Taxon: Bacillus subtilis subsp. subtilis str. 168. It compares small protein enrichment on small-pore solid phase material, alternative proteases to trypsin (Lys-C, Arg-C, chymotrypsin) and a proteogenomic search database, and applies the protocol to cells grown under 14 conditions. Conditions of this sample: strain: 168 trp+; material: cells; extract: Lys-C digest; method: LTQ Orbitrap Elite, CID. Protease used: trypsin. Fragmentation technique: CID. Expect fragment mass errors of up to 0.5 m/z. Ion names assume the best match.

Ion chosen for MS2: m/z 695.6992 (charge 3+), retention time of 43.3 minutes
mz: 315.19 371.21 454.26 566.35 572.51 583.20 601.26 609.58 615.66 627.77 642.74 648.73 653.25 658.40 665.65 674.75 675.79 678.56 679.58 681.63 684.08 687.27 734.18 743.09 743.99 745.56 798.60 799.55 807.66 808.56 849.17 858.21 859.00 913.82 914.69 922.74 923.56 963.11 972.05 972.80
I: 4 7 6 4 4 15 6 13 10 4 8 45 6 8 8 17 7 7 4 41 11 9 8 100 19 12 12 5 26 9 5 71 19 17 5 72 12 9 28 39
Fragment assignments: 315.19 is y3 +PAK; 658.40 is y7; 745.56 is y8 +S; 609.58 is y13^2; 807.66 is y17^2; 858.21 is y18^2 +T; 572.51 is y18^3; 922.74 is y19^2 +E; 615.66 is y19^3; 972.05 is y20^2 +V; 648.73 is y20^3; 371.21 is b3 +(+43.01)-VVE; 963.11 is y20-18^2; 454.26 is b4-18; 743.09 is y16^2 or b15^2; 798.60 is y17-18^2 or y9-18
Peptide call: (+43.01)-VVETEPGIKGDTASGGTKPAK (0.85)
Modified residues: carbamylation on the N-terminus; Molecular formula: C88H149N25O33; Precursor error: +0.4 ppm; Bonds covered: 8 of 20; Source protein: Elongation factor P (efp, P49778); Location: 133-153; Organism: Bacillus subtilis; Residues whose order the peaks leave open: E5-I8, K9-A13, G15-K18, P19-K21